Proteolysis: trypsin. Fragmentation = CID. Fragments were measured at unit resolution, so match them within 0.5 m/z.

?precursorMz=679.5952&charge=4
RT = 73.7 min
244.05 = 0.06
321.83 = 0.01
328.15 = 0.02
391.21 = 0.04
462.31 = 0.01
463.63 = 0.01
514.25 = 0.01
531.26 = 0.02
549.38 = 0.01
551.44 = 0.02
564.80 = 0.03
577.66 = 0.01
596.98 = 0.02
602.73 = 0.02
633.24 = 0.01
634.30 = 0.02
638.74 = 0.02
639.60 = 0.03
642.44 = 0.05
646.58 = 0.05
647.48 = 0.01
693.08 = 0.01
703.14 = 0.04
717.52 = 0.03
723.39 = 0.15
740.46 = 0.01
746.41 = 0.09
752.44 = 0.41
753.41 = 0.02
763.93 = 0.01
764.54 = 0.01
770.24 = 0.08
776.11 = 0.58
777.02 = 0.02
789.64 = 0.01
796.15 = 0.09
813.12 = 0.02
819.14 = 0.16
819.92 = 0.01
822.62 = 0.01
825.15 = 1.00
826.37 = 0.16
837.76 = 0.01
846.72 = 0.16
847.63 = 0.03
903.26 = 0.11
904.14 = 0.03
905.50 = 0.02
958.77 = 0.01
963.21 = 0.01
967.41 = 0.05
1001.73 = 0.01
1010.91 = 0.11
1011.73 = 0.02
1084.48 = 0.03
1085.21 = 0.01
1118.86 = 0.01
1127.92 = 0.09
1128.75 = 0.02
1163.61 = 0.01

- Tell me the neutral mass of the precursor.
  Result 2714.352 Da; calc: (m/z − 1.00728) × 4.

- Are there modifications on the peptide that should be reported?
  No, none.

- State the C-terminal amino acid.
  The residue is lysine (K).

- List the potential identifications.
    DQFASFSQLTWLHLDHNQISTVK | confident, 99%

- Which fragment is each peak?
  - 646.58: y11²⁺
- 703.14: y12²⁺
- 796.15: y13²⁺
- 846.72: y14²⁺
- 564.80: y14³⁺
- 903.26: y15²⁺
- 967.41: y16²⁺
- 1010.91: y17²⁺
- 723.39: y18³⁺
- 1127.92: y19²⁺
- 752.44: y19³⁺
- 776.11: y20³⁺
- 825.15: y21³⁺
- 244.05: b2
- 391.21: b3
- 746.41: y19-H2O³⁺ or y19-NH3³⁺
- 819.14: y21-H2O³⁺ or y21-NH3³⁺

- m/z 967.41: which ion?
  m/z 967.41 represents y16²⁺, namely the last 16 residues (QLTWLHLDHNQISTVK), charge 2+.

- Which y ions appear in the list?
  y11, y12, y13, y14, y15, y16, y17, y18, y19, y20 and y21.